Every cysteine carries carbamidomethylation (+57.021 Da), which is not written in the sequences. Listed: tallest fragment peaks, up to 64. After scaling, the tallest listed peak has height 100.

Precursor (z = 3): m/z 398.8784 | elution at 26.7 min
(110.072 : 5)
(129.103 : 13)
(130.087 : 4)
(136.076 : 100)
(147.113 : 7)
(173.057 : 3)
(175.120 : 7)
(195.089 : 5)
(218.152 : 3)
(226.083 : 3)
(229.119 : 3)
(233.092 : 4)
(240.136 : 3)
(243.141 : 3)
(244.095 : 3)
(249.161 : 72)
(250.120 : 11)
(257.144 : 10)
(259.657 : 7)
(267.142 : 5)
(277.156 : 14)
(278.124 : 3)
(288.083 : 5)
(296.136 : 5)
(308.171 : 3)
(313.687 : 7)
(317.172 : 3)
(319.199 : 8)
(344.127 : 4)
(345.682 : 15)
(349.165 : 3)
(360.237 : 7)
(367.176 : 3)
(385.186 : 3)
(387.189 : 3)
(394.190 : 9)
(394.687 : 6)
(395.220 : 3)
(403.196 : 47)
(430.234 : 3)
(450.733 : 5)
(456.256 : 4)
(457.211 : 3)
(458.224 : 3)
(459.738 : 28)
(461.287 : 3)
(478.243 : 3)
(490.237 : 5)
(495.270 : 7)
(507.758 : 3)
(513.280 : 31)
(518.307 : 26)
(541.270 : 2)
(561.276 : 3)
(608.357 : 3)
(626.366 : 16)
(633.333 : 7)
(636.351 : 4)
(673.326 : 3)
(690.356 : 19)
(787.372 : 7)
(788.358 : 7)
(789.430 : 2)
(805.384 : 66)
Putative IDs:
1) LYLN(+0.98)GDGTGKR | high, 99%
Monoisotopic mass: 1193.6041 Da
Species: Homo sapiens
Order not fixed by the main ion series: G9-K10
Fragment matches: 136.076 is immonium Y; 173.057 is internal N(+0.98)G; 175.120 is y1; 229.119 is internal LN(+0.98); 249.161 is a2; 259.657 is y5 2+; 277.156 is b2; 288.083 is internal N(+0.98)GD; 317.172 is y6 2+; 345.682 is y7 2+; 360.237 is y3; 394.190 is y8-H2O 2+; 394.687 is y8-NH3 2+; 403.196 is y8 2+; 450.733 is y9-H2O 2+; 459.738 is y9 2+; 461.287 is y4; 518.307 is y5; 541.270 is y10 2+; 633.333 is y6; 673.326 is y7-NH3; 690.356 is y7; 787.372 is y8-H2O; 788.358 is y8-NH3; 805.384 is y8

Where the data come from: The sample under study is from Homo sapiens. enzyme=trypsin. Fragmentation was done with HCD.